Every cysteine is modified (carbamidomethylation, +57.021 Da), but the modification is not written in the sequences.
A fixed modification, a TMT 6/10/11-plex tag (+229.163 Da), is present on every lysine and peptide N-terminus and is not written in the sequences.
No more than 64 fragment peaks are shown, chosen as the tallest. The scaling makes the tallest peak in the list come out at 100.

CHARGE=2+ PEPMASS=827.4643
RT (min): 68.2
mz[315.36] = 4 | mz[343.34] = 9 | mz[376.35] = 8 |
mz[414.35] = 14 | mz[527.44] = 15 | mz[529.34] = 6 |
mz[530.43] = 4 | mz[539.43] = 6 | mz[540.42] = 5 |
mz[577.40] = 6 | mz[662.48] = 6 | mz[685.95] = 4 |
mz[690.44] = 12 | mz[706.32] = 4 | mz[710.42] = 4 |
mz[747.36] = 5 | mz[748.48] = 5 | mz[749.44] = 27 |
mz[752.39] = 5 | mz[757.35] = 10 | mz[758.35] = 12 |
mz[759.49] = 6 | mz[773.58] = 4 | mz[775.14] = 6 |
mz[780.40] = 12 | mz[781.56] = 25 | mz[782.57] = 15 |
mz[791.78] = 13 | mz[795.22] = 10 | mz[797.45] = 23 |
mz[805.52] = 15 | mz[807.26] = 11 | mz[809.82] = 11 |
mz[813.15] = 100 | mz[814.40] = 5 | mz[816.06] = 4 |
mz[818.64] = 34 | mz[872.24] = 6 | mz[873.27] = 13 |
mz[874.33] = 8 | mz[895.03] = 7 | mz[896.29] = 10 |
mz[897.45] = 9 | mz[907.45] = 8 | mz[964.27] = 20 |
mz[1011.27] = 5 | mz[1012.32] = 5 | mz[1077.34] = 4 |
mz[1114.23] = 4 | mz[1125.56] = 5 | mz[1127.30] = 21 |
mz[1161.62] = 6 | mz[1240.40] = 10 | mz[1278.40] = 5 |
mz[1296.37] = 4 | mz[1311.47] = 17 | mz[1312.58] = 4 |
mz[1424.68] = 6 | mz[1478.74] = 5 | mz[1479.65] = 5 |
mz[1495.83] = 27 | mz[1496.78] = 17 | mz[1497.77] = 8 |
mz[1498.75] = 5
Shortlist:
#1 IALYGSNENSK (99%)
Chemical formula: C67[13C]8H122N16[15N]2O23
Calculated mass: 1652.9139 Da
Error: +0.1 ppm
Matched intensity: 26%
Bond coverage: 8 of 10
Species: Homo sapiens
Neutral mass: 1652.914 Da
Fragment assignments:
  376.35 y1
  414.35 b2
  527.44 b3
  577.40 y3
  690.44 b4
  706.32 y4
  747.36 b5
  818.64 p-18^2
  907.45 y6
  964.27 y7
  1077.34 b8
  1127.30 y8
  1240.40 y9
  1278.40 b10
  1311.47 y10
  1312.58 y10 13C

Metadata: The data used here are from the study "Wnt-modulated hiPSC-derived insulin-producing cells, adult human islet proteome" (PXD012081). Source organism: Homo sapiens. Sample details: run type: fraction series; material: hiPSC-derived pancreatic endocrine cells and adult pancreatic islets (mixed in TMT pool); extract: basic pH reversed-phase peptide fraction. Digestion was done with trypsin. Acquisition details: instrument Orbitrap Fusion, fragmentation CID. The fragment scans are low resolution (about ±0.5 m/z).